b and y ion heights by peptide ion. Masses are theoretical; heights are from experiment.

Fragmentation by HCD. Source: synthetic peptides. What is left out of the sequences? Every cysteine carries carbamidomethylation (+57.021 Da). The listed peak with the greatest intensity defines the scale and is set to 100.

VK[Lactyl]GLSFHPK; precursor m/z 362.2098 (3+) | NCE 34
147.1128 38 y1
191.1159 9 y3 2+
244.1656 100 y2
300.1918 22 b2
357.2133 37 b3
381.2245 26 y3
470.2973 5 b4
528.2929 10 y4
615.3250 41 y5
728.4090 7 y6
785.4304 11 y7

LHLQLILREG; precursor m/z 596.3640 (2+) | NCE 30
251.1503 100 b2
361.1830 7 y3
364.2343 30 b3
474.2671 10 y4
492.2929 8 b4
494.3268 8 b8 2+
539.8220 62 y9 2+
558.8480 4 b9 2+
587.3511 17 y5
605.3770 8 b5
700.4352 20 y6
718.4610 5 b6
828.4938 50 y7
831.5451 2 b7
941.5778 99 y8
1078.6367 2 y9

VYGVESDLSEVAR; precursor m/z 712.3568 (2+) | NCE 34
175.1190 18 y1
246.1561 5 y2
263.1390 32 b2
320.1605 55 b3
345.2245 10 y3
419.2289 3 b4
474.2671 4 y4
503.2460 1 y9 2+
561.2991 16 y5
674.3832 33 y6
789.4101 17 y7
876.4421 57 y8
1005.4847 81 y9
1104.5531 14 y10
1161.5746 100 y11
1324.6379 7 y12